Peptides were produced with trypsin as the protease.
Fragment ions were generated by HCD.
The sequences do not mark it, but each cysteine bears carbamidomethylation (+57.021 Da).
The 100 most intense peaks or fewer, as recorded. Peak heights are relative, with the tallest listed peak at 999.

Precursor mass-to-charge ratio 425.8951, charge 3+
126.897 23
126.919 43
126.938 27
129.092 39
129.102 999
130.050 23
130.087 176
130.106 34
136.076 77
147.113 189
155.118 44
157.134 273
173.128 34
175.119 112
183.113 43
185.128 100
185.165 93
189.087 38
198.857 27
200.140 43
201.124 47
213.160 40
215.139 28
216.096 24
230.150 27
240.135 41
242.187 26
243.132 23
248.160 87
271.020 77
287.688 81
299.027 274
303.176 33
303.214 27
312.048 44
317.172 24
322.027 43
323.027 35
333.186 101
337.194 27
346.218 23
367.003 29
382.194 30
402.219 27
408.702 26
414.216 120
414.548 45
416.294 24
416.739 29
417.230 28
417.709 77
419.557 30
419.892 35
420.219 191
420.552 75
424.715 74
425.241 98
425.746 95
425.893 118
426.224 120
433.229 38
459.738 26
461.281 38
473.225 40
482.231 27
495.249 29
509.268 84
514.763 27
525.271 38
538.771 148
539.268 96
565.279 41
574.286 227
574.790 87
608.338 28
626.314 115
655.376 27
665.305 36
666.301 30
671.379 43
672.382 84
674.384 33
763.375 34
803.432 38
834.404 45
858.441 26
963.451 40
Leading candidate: KAIEAHTNYTK, probability 99%
Calculated mass: 1274.6619 Da
Share of listed intensity explained: 53%
Cleavages seen: 10 of 10
Observed mass: 1274.663 Da
Peak annotations: 147.11 -> y1 | 248.16 -> y2 | 525.27 -> y4 | 626.31 -> y5 | 763.38 -> y6 | 382.19 -> y6^2 | 834.40 -> y7 | 417.71 -> y7^2 | 963.45 -> y8 | 482.23 -> y8^2 | 538.77 -> y9^2 | 574.29 -> y10^2 | 200.14 -> b2 | 433.23 -> b8^2 | 514.76 -> b9^2 | 565.28 -> b10^2 | 129.10 -> y1-H2O | 130.09 -> y1-NH3 | 230.15 -> y2-H2O | 408.70 -> y7-H2O^2 | 473.23 -> y8-H2O^2 | 183.11 -> b2-NH3 | 317.17 -> b6-NH3^2 | 419.89 -> precursor-H2O^3 | 420.22 -> precursor-NH3^3 | 425.89 -> precursor^3 | 136.08 -> immonium Y | 130.11 -> y1-H2O 13C | 420.55 -> precursor-NH3^3 13C | 426.22 -> precursor^3 13C | 539.27 -> y9^2 13C | 574.79 -> y10^2 13C